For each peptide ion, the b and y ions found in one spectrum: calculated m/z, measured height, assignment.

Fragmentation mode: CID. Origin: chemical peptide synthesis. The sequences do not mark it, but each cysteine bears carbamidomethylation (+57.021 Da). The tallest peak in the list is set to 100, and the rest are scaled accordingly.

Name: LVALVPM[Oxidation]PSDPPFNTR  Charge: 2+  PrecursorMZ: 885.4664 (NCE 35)
284.197:6% (b3)
397.281:14% (b4)
496.349:23% (b5)
637.795:29% (y11(2+))
687.330:7% (y12(2+))
731.383:38% (y6)
740.438:6% (b7)
743.872:2% (y13(2+))
779.390:4% (y14(2+))
828.924:3% (y15(2+))
846.410:2% (y7)
924.522:3% (b9)
1030.495:11% (y9)
1039.549:15% (b10)
1177.531:2% (y10)
1274.583:100% (y11)
1373.652:6% (y12)

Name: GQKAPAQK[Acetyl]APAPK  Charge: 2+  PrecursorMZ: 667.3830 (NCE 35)
244.166:5% (y2)
314.182:6% (b3)
315.203:1% (y3)
385.219:32% (b4)
412.255:7% (y4)
475.277:3% (y9(2+))
483.293:5% (y5)
510.795:4% (y10(2+))
553.309:2% (b6)
574.843:24% (y11(2+))
653.398:4% (y6)
781.457:3% (y7)
851.473:4% (b8)
852.494:3% (y8)
922.510:7% (b9)
949.547:100% (y9)
1019.563:1% (b10)
1020.584:34% (y10)
1090.600:9% (b11)
1148.679:3% (y11)

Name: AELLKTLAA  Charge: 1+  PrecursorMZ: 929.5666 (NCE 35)
314.171:10% (b3)
427.255:11% (b4)
503.319:6% (y5)
555.350:10% (b5)
616.403:3% (y6)
656.398:24% (b6)
729.487:6% (y7)
769.482:65% (b7)
840.519:100% (b8)
858.529:1% (y8)

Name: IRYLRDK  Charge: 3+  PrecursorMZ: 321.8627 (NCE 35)
135.600:2% (b2(2+))
147.113:7% (y1)
217.132:1% (b3(2+))
262.140:5% (y2)
266.166:2% (y4(2+))
270.192:3% (b2)
273.674:2% (b4(2+))
347.698:6% (y5(2+))
351.724:8% (b5(2+))
409.238:100% (b6(2+))
418.241:75% (y3)
425.748:21% (y6(2+))
433.256:6% (b3)
546.340:1% (b4)

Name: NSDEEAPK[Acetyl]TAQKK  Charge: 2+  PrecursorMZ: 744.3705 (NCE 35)
275.208:2% (y2)
317.109:2% (b3)
403.266:2% (y3)
421.758:3% (y7(2+))
446.152:5% (b4)
457.277:5% (y8(2+))
474.303:7% (y4)
521.798:4% (y9(2+))
575.351:21% (y5)
586.320:21% (y10(2+))
643.833:23% (y11(2+))
646.231:12% (b6)
687.349:13% (y12(2+))
842.509:100% (y7)
913.547:46% (y8)
1014.437:3% (b9)
1042.589:18% (y9)
1085.475:2% (b10)
1171.632:8% (y10)
1213.533:2% (b11)
1286.659:3% (y11)
1341.628:3% (b12)